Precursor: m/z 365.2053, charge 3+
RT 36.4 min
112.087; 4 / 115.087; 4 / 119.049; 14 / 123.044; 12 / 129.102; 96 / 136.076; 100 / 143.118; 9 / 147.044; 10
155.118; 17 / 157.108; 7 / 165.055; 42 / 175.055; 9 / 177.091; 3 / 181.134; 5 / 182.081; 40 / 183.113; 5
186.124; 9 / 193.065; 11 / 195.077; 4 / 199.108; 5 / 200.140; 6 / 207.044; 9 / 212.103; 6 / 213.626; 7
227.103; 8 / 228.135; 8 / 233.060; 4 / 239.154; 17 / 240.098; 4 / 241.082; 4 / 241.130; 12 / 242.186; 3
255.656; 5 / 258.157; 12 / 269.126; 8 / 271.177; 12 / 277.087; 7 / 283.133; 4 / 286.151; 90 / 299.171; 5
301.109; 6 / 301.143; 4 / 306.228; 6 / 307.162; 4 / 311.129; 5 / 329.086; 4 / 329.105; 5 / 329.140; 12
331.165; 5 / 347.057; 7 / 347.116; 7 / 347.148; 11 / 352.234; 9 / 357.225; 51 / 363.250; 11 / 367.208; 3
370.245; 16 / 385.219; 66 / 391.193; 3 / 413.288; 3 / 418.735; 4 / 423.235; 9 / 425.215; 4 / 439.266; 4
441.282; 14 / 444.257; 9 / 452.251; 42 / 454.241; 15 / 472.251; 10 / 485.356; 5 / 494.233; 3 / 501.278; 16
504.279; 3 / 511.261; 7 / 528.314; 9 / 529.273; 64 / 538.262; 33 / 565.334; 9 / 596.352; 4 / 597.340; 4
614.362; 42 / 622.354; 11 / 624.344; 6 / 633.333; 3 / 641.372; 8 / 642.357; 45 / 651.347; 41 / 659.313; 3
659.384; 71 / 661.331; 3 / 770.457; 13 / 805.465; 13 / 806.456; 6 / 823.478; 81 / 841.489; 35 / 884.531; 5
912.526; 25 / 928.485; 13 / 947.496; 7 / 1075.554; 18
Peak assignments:
* 182.08 = y1 +Y
* 452.25 = y4 +KAA
* 565.33 = y5 +I
* 622.35 = y6 +G
* 286.15 = b2 +RE
* 385.22 = b3 +V
* 472.25 = b4 +S
* 529.27 = b5 +G
* 642.36 = b6 +I
* 770.46 = b7 +K
* 841.49 = b8 +A
* 912.53 = b9 +A
* 269.13 = b2-17
* 367.21 = b3-18
* 454.24 = b4-18
* 511.26 = b5-18
* 624.34 = b6-18
* 823.48 = b8-18
* 258.16 = a2
* 357.23 = a3
* 444.26 = a4
* 501.28 = a5
* 614.36 = a6
* 884.53 = a9
* 200.14 = int. KA
* 242.19 = int. IK
* 271.18 = int. KAA
* 370.25 = int. GIKA
* 112.09 = imm R-17
* 136.08 = imm Y
Call: REVSGIKAAY [99%]
Mods: none
Formula: C48H80N14O15
Monoisotopic mass: 1092.5928 Da
Precursor mass error: +1.2 ppm
Intensity explained: 53%
Backbone bonds with an ion: 8 of 9
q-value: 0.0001
Protein: Prelamin-A/C (LMNA, P02545)
Residues: 72-81
Species: Homo sapiens
Precursor neutral mass: 1092.594 Da
Likely co-fragmented peptide: QEGKLDRTF, 3+, precursor 365.19. Ions: y3 423.24, y4 538.26, y5 651.35, b8 928.49

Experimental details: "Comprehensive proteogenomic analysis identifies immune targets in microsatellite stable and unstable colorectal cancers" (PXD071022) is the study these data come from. The specimen is from Homo sapiens. The sample: material: primary tumor tissue (sigmoid colon); clinical group: colon adenocarcinoma; extract: HLA class I peptides (W6/32 immunoprecipitation). Data were acquired on peptides that had not been treated with a protease. The measurements were made on Orbitrap Ascend.